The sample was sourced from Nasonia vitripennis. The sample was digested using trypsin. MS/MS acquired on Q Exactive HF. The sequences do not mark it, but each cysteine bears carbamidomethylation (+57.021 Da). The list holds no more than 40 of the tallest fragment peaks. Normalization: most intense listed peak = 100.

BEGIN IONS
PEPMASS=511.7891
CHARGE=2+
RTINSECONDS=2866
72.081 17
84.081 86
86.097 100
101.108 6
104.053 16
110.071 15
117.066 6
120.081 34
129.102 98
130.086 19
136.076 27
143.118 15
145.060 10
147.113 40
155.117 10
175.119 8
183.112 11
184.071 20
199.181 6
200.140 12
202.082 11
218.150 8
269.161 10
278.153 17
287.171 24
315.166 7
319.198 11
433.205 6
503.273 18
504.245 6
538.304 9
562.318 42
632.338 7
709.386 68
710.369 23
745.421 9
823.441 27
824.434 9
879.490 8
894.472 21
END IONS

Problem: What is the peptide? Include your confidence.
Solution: KAIGDFLMK (prob. 0.99)

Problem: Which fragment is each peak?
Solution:
mz,ion
86.097,imm. L/I
129.102,y1-H2O+
84.081,imm. K-NH3
147.113,y1+
120.081,imm. F
823.441,y7+
894.472,y8+
130.086,y1-NH3+
503.273,parent-NH3++
278.153,y2+
104.053,imm. M
200.140,b2+
183.112,b2-NH3+
538.304,y4+
745.421,b7+
632.338,b6+
101.108,a1+
433.205,int. IGDF
Another precursor seems to contribute: GSGLFGSVTAK, 2+, precursor 512.28. Ions: b2+ 145.060, b3+ 202.082, y2+ 218.150, b4+ 315.166, y3+ 319.198, y6+ 562.318, y7+ 709.386, y9+ 879.490